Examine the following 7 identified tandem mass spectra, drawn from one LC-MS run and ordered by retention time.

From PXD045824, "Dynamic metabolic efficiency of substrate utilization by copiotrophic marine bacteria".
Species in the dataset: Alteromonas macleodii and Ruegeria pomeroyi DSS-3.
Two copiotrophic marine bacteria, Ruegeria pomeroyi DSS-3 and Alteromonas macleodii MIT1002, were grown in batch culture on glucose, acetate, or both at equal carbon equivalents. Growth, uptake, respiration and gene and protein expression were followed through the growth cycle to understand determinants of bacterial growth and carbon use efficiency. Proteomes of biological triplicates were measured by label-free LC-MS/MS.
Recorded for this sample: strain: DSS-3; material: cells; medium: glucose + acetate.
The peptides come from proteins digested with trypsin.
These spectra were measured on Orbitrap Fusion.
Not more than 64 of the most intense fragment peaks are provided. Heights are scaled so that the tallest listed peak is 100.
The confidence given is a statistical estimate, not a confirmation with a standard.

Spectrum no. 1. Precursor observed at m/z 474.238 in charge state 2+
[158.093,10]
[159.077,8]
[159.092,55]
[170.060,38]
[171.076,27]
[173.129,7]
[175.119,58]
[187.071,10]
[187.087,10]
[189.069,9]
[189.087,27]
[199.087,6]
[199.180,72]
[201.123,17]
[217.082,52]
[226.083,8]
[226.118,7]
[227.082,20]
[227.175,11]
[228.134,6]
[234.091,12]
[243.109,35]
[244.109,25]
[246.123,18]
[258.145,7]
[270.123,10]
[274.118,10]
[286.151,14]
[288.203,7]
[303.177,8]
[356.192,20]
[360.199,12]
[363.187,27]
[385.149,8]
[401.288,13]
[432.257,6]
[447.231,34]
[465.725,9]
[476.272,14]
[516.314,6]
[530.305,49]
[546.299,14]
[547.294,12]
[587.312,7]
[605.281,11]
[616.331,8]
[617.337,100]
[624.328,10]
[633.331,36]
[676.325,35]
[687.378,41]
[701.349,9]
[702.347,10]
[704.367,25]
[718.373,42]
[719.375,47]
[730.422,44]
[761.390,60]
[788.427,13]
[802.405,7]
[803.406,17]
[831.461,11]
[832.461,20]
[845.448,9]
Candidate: WGASVSGQR, 99%
Protein: PQQ enzyme repeat family protein (SPO2329, Q5LR03)
Species: Ruegeria pomeroyi
Precursor neutral mass: 946.461 Da
What each peak is: 175.119 = y1, 303.177 = y2, 360.199 = y3, 447.231 = y4, 546.299 = y5, 633.331 = y6, 704.367 = y7, 761.390 = y8, 244.109 = b2, 158.093 = y1-NH3, 286.151 = y2-NH3, 465.725 = parent-NH3^2, 258.145 = int ASV, 159.092 = W immonium
Probable second peptide in the scan: IINQLSEK/2 at m/z 472.77, with 227.175 = b2, 363.187 = y3, 476.272 = y4, 718.373 = y6, 831.461 = y7

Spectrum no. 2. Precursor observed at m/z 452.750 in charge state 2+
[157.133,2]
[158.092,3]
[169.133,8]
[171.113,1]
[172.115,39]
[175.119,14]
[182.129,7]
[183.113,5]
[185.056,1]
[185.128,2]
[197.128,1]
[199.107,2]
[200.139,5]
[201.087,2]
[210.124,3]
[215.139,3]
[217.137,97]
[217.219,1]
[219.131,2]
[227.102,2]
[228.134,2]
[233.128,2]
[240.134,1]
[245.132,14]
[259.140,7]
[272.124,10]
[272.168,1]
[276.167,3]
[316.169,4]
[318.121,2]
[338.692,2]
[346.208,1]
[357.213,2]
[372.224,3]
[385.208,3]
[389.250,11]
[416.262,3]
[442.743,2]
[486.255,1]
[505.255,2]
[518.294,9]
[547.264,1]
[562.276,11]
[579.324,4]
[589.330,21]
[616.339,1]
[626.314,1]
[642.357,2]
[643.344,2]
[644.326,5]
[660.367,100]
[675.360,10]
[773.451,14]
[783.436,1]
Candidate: MIAAEITR, 99%
Protein: GTPase Era (era, Q5LVK9)
Species: Ruegeria pomeroyi
Precursor neutral mass: 903.485 Da
What each peak is: 175.119 = y1, 276.167 = y2, 389.250 = y3, 518.294 = y4, 589.330 = y5, 660.367 = y6, 773.451 = y7, 245.132 = b2, 316.169 = b3, 158.092 = y1-NH3, 259.140 = y2-NH3, 372.224 = y3-NH3, 642.357 = y6-H2O, 643.344 = y6-NH3, 217.137 = a2, 157.133 = int IA-CO, 185.128 = int IA, 197.128 = int IT-H2O, 201.087 = int AE, 215.139 = int IT, 272.124 = int AAE, 385.208 = int IAAE

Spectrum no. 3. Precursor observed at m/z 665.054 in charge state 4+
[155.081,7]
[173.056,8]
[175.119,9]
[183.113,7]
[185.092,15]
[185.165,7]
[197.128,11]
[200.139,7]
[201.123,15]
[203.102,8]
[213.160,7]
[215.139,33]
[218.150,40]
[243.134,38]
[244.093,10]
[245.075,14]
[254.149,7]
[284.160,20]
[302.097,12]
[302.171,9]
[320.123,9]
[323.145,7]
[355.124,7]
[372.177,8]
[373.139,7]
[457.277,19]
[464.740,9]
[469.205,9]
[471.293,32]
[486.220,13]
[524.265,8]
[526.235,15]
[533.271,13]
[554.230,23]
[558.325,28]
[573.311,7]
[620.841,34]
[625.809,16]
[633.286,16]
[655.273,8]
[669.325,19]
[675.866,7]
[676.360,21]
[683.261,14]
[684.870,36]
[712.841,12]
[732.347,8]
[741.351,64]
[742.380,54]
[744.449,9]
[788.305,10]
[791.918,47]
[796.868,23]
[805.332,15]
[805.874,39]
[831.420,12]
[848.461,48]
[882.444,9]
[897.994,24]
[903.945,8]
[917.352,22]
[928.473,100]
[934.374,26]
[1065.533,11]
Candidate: LEENFGDEIEGSSGQHPGTDSPGVAK, 99%
Protein: Branched-chain amino acid ABC transporter, periplasmic substrate-binding protein (SPO1939, Q5LS31)
Species: Ruegeria pomeroyi
Precursor neutral mass: 2656.187 Da
What each peak is: 218.150 = y2, 471.293 = y5, 558.325 = y6, 831.420 = y9, 928.473 = y10, 464.740 = y10^2, 1065.533 = y11, 533.271 = y11^2, 625.809 = y13^2, 669.325 = y14^2, 712.841 = y15^2, 741.351 = y16^2, 805.874 = y17^2, 243.134 = b2, 372.177 = b3, 486.220 = b4, 633.286 = b5, 805.332 = b7, 934.374 = b8, 200.139 = y2-H2O, 201.123 = y2-NH3, 524.265 = y11-H2O^2, 732.347 = y16-H2O^2, 796.868 = y17-H2O^2, 788.305 = b7-NH3, 917.352 = b8-NH3, 215.139 = a2, 155.081 = int PG, 173.056 = int GD, 185.092 = int SP, 244.093 = int EN, 245.075 = int DE, 254.149 = int PGV, 302.097 = int GDE, 320.123 = int FGD, 323.145 = int GQH

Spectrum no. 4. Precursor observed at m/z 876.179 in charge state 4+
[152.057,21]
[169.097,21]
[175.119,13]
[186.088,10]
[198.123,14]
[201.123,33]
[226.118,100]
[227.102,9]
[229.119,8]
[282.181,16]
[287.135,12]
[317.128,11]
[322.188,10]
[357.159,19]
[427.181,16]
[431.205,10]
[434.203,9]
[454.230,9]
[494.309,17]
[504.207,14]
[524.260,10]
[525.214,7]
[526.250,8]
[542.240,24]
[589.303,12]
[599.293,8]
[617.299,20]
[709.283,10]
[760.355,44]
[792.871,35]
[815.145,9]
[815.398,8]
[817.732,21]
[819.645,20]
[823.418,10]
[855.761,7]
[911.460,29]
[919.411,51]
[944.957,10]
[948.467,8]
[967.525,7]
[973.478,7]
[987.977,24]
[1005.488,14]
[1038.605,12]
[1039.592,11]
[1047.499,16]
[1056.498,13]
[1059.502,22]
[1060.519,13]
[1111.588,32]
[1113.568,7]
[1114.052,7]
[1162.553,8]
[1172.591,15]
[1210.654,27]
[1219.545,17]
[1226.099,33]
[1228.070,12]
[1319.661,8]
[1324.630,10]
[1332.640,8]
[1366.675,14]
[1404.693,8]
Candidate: DLPQMGQPALPELHSAGLNEALGDKPLC[+57.0215]GGC[+57.0215]GAK, 90%
Protein: Selenide,water dikinase, putative (SPO2899, Q5LPE9)
Species: Ruegeria pomeroyi
Precursor neutral mass: 3500.687 Da
What each peak is: 709.283 = y7, 919.411 = y9, 1047.499 = y10, 524.260 = y10^2, 1162.553 = y11, 1219.545 = y12, 1332.640 = y13, 987.977 = y20^2, 1056.498 = y21^2, 1226.099 = y24^2, 817.732 = y24^3, 1366.675 = y27^2, 911.460 = y27^3, 1059.502 = y31^3, 229.119 = b2, 454.230 = b4, 201.123 = a2, 282.181 = int PAL, 317.128 = int QMG, 357.159 = int PQM, 542.240 = int PQMGQ

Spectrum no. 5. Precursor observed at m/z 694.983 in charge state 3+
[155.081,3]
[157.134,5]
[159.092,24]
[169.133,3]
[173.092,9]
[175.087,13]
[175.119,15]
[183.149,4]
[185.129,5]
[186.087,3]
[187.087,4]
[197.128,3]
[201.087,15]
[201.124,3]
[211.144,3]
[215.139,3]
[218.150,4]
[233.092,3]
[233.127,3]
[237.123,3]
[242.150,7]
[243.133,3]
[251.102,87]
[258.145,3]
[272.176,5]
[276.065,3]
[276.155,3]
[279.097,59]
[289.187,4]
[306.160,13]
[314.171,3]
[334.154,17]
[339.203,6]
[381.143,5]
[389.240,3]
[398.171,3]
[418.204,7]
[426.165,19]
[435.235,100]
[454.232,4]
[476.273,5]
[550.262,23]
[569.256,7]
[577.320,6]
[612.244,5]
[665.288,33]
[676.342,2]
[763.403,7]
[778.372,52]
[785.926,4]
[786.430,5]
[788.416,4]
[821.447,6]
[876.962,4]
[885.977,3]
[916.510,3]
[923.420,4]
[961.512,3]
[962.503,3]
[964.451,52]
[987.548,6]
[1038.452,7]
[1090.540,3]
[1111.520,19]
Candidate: EAPLQDDYIDC[+57.0215]WTSLEK, 90%
Protein: Homogentisate 1,2-dioxygenase (hmgA, Q5LVL4)
Species: Ruegeria pomeroyi
Precursor neutral mass: 2081.927 Da
What each peak is: 276.155 = y2, 389.240 = y3, 476.273 = y4, 577.320 = y5, 763.403 = y6, 923.420 = y7, 1038.452 = y8, 201.087 = b2, 258.145 = y2-H2O, 173.092 = a2, 159.092 = W immonium
Probable second peptide in the scan: AEIQAGLNDAIAKADAEIAAK/3 at m/z 695.04, with 218.150 = y2, 289.187 = y3, 314.171 = b3, 788.416 = y8, 916.510 = y9, 987.548 = y10

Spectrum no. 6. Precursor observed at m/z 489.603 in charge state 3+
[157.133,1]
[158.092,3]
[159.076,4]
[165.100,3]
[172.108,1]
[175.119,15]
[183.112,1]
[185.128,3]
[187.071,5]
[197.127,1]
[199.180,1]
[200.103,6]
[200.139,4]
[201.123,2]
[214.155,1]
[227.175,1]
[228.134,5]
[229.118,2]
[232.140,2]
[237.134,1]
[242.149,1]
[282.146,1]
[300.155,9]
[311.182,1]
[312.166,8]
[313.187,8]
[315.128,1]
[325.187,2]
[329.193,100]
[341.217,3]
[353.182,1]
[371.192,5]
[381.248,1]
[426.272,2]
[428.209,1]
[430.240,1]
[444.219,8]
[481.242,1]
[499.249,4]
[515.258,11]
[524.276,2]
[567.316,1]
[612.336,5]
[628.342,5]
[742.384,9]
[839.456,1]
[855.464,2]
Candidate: ADLAQLLNLADPGR, 99%
Protein: 3-carboxy-cis,cis-muconate cycloisomerase (pcaB, Q5LKE9)
Species: Ruegeria pomeroyi
Precursor neutral mass: 1465.787 Da
What each peak is: 175.119 = y1, 232.140 = y2, 329.193 = y3, 165.100 = y3^2, 444.219 = y4, 515.258 = y5, 628.342 = y6, 742.384 = y7, 855.464 = y8, 187.071 = b2, 300.155 = b3, 371.192 = b4, 499.249 = b5, 612.336 = b6, 839.456 = b8, 158.092 = y1-NH3, 311.182 = y3-H2O, 312.166 = y3-NH3, 282.146 = b3-H2O, 353.182 = b4-H2O, 481.242 = b5-H2O, 159.076 = a2, 157.133 = int LA-CO, 172.108 = int AQ-CO, 185.128 = int LA, 199.180 = int LL-CO, 200.103 = int AQ, 200.139 = int LN-CO, 201.123 = int DL-CO, 214.155 = int QL-CO, 227.175 = int LL, 228.134 = int LN, 229.118 = int DL, 242.149 = int QL, 313.187 = int LAQ, 341.217 = int LLN, 426.272 = int LAQL

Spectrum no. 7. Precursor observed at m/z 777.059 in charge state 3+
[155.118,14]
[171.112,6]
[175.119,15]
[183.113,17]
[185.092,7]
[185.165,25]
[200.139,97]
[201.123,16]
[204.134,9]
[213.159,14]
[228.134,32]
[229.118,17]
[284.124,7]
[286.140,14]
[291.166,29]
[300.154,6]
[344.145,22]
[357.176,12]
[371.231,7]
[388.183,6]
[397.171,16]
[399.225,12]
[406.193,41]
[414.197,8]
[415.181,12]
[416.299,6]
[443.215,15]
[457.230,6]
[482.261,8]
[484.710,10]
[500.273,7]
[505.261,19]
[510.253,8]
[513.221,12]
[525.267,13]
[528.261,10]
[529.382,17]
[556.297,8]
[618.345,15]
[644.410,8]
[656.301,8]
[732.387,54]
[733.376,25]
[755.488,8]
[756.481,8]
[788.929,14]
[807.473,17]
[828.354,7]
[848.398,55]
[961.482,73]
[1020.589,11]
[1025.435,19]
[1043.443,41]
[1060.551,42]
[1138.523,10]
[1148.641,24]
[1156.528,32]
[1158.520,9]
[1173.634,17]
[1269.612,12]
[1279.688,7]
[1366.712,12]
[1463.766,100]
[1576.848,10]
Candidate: APDAGLMGDGTGILVIDDLVDSGK, 99%
Protein: Xanthine-guanine phosphoribosyltransferase (gpt, Q5LRI5)
Species: Ruegeria pomeroyi
Precursor neutral mass: 2328.155 Da
What each peak is: 204.134 = y2, 291.166 = y3, 406.193 = y4, 505.261 = y5, 618.345 = y6, 733.376 = y7, 848.398 = y8, 961.482 = y9, 1060.551 = y10, 1173.634 = y11, 284.124 = b3, 525.267 = b6, 656.301 = b7, 828.354 = b9, 1043.443 = b12, 1156.528 = b13, 1269.612 = b14, 388.183 = y4-H2O, 1025.435 = b12-H2O, 1138.523 = b13-H2O, 1463.766 = b16-H2O, 171.112 = int GL, 185.165 = int LV-CO, 201.123 = int ID-CO, 213.159 = int LV, 229.118 = int ID, 344.145 = int IDD, 443.215 = int VIDD, 457.230 = int IDDL
Probable second peptide in the scan: NIEGLDILPSMGANVYDILKR/3 at m/z 777.75, with 175.119 = y1, 228.134 = b2, 357.176 = b3, 414.197 = b4, 416.299 = y3, 529.382 = y4, 644.410 = y5, 807.473 = y6, 1148.641 = y10, 1279.688 = y11, 1366.712 = y12, 1576.848 = y14